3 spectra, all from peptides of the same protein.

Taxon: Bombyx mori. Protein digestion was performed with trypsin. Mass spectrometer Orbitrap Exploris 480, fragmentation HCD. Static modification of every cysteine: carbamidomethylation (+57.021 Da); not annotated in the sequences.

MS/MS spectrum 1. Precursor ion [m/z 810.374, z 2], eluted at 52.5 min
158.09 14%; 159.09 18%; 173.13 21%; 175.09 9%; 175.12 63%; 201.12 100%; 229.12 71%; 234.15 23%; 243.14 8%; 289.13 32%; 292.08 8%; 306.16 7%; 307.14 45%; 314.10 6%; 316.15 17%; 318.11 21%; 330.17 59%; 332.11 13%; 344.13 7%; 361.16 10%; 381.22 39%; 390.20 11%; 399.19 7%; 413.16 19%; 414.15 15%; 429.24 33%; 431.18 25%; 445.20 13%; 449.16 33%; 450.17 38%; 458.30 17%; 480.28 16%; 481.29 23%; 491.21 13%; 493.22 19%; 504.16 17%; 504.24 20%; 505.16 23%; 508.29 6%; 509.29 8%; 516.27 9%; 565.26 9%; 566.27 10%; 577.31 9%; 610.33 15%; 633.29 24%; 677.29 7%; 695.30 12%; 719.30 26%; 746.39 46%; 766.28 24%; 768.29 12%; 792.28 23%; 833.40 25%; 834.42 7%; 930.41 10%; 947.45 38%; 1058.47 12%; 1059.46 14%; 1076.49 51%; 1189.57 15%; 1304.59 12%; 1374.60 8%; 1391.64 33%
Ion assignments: 390.20 (y3 +NEK), 504.24 (y4 +N), 633.29 (y5 +E), 833.40 (y7 +SL), 947.45 (y8 +N), 1076.49 (y9 +E), 1189.57 (y10 +I), 1391.64 (y12 +SD), 229.12 (b2 +VE), 316.15 (b3 +S), 431.18 (b4 +D), 930.41 (y8-NH3), 1058.47 (y9-H2O), 1059.46 (y9-NH3), 1374.60 (y12-NH3), 201.12 (a2), 314.10 (internal-ESD-H2O), 330.17 (internal-SLE), 332.11 (internal-ESD), 445.20 (internal-ESDI)
Ranked matches:
1) VESDIENSLENNEK	near certain

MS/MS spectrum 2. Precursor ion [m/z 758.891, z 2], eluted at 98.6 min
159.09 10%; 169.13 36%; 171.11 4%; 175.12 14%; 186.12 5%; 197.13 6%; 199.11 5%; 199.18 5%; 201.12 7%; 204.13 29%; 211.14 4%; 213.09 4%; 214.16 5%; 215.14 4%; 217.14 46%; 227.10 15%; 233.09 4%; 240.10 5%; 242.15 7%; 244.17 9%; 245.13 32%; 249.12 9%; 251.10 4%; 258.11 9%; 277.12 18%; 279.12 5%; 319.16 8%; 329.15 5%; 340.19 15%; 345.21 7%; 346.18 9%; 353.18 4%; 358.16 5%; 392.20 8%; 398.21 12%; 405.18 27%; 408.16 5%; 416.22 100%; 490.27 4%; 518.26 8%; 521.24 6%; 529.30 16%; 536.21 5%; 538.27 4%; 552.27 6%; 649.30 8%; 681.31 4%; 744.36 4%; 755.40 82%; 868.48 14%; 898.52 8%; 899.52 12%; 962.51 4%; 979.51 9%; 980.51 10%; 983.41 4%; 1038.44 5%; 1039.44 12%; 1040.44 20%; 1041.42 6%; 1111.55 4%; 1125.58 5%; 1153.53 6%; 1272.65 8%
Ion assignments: 204.13 (y2 +GK), 319.16 (y3 +D), 416.22 (y4 +P), 529.30 (y5 +I), 755.40 (y7 +PE), 868.48 (y8 +I), 1125.58 (y10 +EQ), 1272.65 (y11 +F), 245.13 (b2 +LM), 392.20 (b3 +F), 521.24 (b4 +E), 649.30 (b5 +Q), 186.12 (y2-H2O), 398.21 (y4-H2O), 979.51 (y9-NH3), 217.14 (a2), 199.11 (internal-PE-CO), 211.14 (internal-IP), 213.09 (internal-PD), 214.16 (internal-QI-CO), 227.10 (internal-PE), 240.10 (internal-EQ-H2O), 242.15 (internal-QI), 249.12 (internal-FE-CO), 258.11 (internal-EQ), 277.12 (internal-FE), 279.12 (internal-MF), 340.19 (internal-IPE), 405.18 (internal-FEQ), 408.16 (internal-MFE), 518.26 (internal-FEQI), 552.27 (internal-PEIPD), 980.51 (y9-NH3 M+1)
Ranked matches:
1) LMFEQIPEIPDGK	near certain

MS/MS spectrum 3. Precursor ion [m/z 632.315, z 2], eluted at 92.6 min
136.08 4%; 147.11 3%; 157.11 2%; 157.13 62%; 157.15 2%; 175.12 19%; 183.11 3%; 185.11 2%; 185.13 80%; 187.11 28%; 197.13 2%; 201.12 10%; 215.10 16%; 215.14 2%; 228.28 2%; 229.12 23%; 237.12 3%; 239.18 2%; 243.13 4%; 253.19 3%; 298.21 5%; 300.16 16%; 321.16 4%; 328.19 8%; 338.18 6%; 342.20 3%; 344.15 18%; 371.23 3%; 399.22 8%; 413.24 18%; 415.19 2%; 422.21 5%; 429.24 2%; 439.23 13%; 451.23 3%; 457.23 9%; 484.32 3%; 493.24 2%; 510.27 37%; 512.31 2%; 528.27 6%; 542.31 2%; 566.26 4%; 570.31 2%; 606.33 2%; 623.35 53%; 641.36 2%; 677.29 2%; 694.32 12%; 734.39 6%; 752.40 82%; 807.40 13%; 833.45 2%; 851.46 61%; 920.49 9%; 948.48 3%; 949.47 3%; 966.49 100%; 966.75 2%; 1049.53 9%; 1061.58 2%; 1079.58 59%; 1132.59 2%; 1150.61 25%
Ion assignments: 175.12 (y1 +R), 451.23 (y3 +FE), 566.26 (y4 +D), 694.32 (y5 +Q), 807.40 (y6 +I), 920.49 (y7 +L), 1049.53 (y8 +E), 215.10 (b2 +DV), 344.15 (b3 +E), 457.23 (b4 +L), 570.31 (b5 +I), 157.11 (y1-H2O), 677.29 (y5-NH3), 187.11 (a2), 429.24 (a4)
Ranked matches:
1) DVELIQDFER	near certain

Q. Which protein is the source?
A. PPM-type phosphatase domain-containing protein (A0A8R2LXC6).